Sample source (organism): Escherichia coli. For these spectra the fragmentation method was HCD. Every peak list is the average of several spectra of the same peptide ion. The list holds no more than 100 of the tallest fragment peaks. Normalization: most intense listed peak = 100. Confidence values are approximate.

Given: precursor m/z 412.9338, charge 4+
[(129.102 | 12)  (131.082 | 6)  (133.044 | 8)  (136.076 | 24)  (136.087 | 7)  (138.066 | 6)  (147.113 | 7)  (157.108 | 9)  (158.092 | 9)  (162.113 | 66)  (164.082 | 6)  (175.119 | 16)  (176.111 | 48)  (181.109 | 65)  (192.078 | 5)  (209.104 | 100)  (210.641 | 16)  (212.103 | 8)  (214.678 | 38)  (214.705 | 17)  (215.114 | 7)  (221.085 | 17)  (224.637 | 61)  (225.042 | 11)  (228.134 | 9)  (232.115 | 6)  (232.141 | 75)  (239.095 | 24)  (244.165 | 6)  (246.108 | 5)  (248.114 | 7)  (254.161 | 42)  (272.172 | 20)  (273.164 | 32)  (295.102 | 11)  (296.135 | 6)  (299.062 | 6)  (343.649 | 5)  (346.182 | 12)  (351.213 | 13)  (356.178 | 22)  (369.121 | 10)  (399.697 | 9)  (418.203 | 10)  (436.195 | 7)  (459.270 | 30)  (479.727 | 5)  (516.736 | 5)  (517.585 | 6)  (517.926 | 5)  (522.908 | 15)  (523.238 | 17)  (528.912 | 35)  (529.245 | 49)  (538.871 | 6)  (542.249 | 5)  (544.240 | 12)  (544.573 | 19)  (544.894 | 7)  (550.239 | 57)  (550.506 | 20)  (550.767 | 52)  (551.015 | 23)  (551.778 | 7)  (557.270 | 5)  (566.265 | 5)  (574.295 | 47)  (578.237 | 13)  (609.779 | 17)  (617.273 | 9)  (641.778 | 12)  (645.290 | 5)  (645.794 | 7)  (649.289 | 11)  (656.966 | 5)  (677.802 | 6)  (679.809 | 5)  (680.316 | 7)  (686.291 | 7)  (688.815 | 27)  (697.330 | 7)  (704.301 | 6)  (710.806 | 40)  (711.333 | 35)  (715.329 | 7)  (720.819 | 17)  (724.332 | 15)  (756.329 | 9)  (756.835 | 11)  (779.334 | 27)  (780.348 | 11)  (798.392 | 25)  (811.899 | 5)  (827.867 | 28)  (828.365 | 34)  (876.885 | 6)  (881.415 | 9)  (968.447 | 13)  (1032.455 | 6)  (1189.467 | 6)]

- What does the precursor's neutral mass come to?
  With 1.00728 as the proton mass, (m/z − 1.00728) × 4 = 1647.706 Da.

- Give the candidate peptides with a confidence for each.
  HASASYSM[+15.9949]SHDLNGR 0.99

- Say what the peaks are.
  {"175.119": "y1 +R", "232.141": "y2 +G", "346.182": "y3 +N", "459.270": "y4 +L", "574.295": "y5 +D", "356.178": "y6^2 +H", "798.392": "y7 +S", "399.697": "y7^2", "1032.455": "y9 +SM[+15.9949]", "516.736": "y9^2", "641.778": "y11^2 +SY", "720.819": "y13^2 +SA", "756.329": "y14^2 +A", "209.104": "b2 +HA", "296.135": "b3 +S", "617.273": "b6 +ASY", "704.301": "b7 +S", "157.108": "y1-H2O", "158.092": "y1-NH3", "215.114": "y2-NH3", "557.270": "y5-NH3", "881.415": "y8-CH4SO", "968.447": "y9-CH4SO", "609.779": "y11-CH4SO^2", "688.815": "y13-CH4SO^2", "724.332": "y14-CH4SO^2", "436.195": "b5-H2O", "686.291": "b7-H2O", "343.649": "b7-H2O^2", "181.109": "a2", "550.239": "prec^3", "246.108": "internal SAS", "136.076": "immonium Y", "756.835": "y14^2 13C"}

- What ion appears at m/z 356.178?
  Identity of m/z 356.178: y6^2 - the last 6 residues (HDLNGR), charge 2+.